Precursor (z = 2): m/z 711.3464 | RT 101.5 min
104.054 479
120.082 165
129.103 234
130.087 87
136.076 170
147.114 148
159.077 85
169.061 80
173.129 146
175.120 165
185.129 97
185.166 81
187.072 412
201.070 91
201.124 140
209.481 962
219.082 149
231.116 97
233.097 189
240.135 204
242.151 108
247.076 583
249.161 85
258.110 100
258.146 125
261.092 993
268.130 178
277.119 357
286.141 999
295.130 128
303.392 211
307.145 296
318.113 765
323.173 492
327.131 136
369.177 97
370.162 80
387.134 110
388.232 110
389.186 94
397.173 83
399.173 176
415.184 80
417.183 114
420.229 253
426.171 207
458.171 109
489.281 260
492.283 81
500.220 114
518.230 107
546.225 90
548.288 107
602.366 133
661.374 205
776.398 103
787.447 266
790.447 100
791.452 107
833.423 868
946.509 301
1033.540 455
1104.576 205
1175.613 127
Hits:
* MDAASIGDLQLC(cam)K - very strong
Mods: carbamidomethylation on C12; Formula: C58H100N16O21S2; Bond coverage: 11 of 12; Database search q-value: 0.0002; Protein match: Cathepsin D (cathD, Q7K485); Species: Drosophila melanogaster; Order taken from the database: M1-D2
Interpreted peaks: M immonium at 104.054, y1-H2O at 129.103, y1-NH3 at 130.087, y1 at 147.114, a2 at 219.082, int SIG-H2O at 240.135, b2 at 247.076, int DAA at 258.110, int SIG at 258.146, int IGD at 286.141, y2 at 307.145, b3 at 318.113, y3 at 420.229, b5-H2O at 458.171, y4 at 548.288, y5 at 661.374, y6 at 776.398, y7 at 833.423, y8 at 946.509, y9 at 1033.540, y10 at 1104.576, y11 at 1175.613

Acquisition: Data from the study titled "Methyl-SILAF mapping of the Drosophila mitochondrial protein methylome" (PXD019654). Sample species: Drosophila melanogaster. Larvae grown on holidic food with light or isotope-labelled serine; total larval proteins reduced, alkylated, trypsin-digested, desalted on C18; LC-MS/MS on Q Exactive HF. Protease used: trypsin. Fragmentation: HCD.